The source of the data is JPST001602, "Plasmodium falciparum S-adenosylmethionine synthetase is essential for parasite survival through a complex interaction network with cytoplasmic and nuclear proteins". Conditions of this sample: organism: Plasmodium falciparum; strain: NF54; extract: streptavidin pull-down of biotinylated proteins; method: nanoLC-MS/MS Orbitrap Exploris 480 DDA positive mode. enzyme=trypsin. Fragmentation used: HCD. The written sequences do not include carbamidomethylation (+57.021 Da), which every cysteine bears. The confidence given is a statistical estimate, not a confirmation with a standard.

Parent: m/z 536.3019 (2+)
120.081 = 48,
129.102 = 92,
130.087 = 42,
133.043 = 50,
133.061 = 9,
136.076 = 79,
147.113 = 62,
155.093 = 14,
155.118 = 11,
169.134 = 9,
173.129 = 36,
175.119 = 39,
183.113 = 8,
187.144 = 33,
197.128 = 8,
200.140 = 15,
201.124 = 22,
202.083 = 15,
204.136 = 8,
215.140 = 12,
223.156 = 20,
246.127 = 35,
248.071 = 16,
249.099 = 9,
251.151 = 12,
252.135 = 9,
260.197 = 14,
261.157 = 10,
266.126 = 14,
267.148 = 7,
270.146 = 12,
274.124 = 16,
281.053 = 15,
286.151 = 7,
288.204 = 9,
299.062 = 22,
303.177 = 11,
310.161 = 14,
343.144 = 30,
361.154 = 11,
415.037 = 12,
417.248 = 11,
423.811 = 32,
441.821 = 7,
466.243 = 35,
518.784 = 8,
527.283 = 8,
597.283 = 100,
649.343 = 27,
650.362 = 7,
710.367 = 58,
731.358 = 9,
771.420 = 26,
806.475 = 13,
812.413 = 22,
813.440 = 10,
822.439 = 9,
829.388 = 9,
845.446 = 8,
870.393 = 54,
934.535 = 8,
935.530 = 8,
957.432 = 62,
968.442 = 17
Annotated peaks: 147.113 -> y1, 260.197 -> y2, 806.475 -> y7, 934.535 -> y8, 266.126 -> b2, 649.343 -> b6, 812.413 -> b7, 129.102 -> y1-H2O, 130.087 -> y1-NH3, 249.099 -> b2-NH3, 136.076 -> immonium Y
First choice: HQGVNLYIK (near certain)
Modifications: none | Monoisotopic mass: 1070.5873 Da | Intensity explained: 26% | Residues whose order the peaks leave open: G3-L6